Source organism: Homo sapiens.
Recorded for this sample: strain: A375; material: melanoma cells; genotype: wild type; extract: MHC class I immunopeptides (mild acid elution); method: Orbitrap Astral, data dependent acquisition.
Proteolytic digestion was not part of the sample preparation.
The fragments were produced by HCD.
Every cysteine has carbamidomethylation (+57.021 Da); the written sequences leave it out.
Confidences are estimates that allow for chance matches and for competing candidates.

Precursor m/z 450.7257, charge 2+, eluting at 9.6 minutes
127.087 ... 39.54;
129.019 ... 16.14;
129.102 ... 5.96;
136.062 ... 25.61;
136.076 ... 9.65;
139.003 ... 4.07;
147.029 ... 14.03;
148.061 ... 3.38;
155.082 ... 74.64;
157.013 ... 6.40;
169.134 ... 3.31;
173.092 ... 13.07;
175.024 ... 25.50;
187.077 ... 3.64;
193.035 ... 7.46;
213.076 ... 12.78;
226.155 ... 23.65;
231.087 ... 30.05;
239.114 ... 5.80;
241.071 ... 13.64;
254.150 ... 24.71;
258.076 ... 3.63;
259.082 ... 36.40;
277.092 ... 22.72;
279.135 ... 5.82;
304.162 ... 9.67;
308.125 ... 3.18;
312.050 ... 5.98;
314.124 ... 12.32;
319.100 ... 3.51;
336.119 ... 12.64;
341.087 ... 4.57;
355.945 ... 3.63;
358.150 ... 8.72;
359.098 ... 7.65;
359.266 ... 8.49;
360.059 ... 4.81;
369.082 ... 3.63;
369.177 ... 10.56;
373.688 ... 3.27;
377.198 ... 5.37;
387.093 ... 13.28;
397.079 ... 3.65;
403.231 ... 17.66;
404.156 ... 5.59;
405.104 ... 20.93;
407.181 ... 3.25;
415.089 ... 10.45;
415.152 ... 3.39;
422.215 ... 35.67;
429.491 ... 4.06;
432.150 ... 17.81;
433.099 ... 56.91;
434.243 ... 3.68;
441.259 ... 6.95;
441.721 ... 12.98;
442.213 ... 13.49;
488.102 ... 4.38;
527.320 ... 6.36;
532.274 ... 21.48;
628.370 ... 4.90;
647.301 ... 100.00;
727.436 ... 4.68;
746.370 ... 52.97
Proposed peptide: GPVDEVRE
Reliability: 0.99
Runners-up: none
Modifications: none
Formula: C37H61N11O15
Error: +2.2 ppm
Bonds covered: 7 of 7
Protein: Cathepsin D (CTSD, P07339)
Residues: 303-310
Taxon: Homo sapiens
Measured neutral mass: 899.437 Da
Ions assigned: {"148.061": "y1 +E", "304.162": "y2 +R", "403.231": "y3 +V", "532.274": "y4 +E", "647.301": "y5 +D", "746.370": "y6 +V", "373.688": "y6 2+", "422.215": "y7 2+ +P", "155.082": "b2 +GP", "254.150": "b3 +V", "369.177": "b4 +D", "377.198": "b7 2+ +EVR", "127.087": "a2", "226.155": "a3", "441.721": "parent-H2O 2+", "442.213": "parent-NH3 2+"}